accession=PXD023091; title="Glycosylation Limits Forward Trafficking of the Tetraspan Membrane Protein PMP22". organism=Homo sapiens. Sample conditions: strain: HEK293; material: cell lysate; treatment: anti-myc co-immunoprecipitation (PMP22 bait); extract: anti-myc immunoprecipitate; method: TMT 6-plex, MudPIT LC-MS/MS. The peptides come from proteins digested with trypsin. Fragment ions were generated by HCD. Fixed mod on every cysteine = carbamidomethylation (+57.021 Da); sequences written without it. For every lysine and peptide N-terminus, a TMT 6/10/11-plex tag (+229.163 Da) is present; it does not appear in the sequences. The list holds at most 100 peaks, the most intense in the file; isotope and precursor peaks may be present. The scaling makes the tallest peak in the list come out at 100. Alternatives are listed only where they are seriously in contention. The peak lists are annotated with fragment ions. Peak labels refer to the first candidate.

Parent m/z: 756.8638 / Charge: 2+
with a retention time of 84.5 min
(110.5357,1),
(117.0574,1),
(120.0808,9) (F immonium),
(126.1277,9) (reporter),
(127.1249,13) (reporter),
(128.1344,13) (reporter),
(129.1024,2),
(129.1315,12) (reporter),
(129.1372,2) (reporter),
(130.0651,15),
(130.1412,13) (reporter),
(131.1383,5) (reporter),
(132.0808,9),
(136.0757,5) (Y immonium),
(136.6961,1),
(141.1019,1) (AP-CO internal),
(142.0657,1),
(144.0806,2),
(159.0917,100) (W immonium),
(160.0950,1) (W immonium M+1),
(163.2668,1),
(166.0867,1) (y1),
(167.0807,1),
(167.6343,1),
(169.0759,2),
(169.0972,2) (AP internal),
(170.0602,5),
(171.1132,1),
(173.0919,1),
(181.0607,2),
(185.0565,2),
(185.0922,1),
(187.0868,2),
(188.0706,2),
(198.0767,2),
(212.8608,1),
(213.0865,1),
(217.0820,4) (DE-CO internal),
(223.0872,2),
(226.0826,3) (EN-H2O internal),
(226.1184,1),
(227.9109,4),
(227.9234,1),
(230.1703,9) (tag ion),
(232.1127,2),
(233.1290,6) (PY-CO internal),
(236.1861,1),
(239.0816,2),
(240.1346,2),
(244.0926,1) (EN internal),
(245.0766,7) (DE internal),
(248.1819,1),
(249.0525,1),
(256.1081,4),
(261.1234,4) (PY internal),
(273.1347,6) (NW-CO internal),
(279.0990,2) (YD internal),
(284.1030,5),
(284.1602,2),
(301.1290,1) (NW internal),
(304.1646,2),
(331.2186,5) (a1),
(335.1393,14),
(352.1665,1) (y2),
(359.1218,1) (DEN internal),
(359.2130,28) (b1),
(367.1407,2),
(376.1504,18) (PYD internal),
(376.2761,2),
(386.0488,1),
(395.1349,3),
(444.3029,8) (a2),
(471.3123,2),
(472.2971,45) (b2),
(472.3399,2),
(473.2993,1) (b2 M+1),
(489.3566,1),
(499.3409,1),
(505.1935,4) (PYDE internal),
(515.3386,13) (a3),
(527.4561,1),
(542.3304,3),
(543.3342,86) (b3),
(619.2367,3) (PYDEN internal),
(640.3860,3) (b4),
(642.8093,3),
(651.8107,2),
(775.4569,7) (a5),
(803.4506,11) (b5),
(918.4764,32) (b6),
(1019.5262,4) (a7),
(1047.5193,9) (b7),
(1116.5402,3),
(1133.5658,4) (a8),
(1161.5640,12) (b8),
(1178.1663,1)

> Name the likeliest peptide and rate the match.
ELAPYDENWF (0.99)

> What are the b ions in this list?
b1, b2, b3, b4, b5, b6, b7 and b8.

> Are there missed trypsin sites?
Zero missed sites.

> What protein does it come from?
Small ribosomal subunit protein eS19 (RPS19, P39019), residues 44 to 53.